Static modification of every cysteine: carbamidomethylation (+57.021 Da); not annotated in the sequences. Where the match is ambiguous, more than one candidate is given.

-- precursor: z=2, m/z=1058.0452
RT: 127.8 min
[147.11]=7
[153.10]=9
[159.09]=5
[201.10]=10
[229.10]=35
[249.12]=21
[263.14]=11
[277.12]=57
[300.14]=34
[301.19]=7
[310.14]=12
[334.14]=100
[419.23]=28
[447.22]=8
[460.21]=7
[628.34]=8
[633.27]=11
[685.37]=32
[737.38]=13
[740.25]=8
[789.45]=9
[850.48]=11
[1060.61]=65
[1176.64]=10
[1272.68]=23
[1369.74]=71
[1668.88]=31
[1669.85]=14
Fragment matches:
147.11 → y1
737.38 → y7
1060.61 → y10
1272.68 → y12
1369.74 → y13
685.37 → y13^2+
1668.88 → y16
277.12 → b2
334.14 → b3
447.22 → b4
628.34 → y12-NH3^2+
249.12 → a2
419.23 → a4
201.10 → internal PM-CO
229.10 → internal PM
300.14 → internal PMA
310.14 → internal PPD
Candidates, best first:
#1 FEGIPMAPPDPILGVSEAFK (good, 90%)
Precursor mass error: +0.0 ppm; Matched intensity: 84%; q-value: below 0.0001

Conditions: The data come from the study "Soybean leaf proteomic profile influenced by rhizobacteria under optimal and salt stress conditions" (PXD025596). Species of origin: Glycine max. Leaf protein extracted with a plant total protein kit after methanol/acetone washes, tryptic digestion, shotgun LC-MS/MS on Orbitrap, Mascot search against soybean RefSeq. Sample details: material: leaf; setting: growth chamber, vermiculite; time: 28 days after planting. Proteolytic enzyme: trypsin. Instrument for these spectra: Q Exactive HF.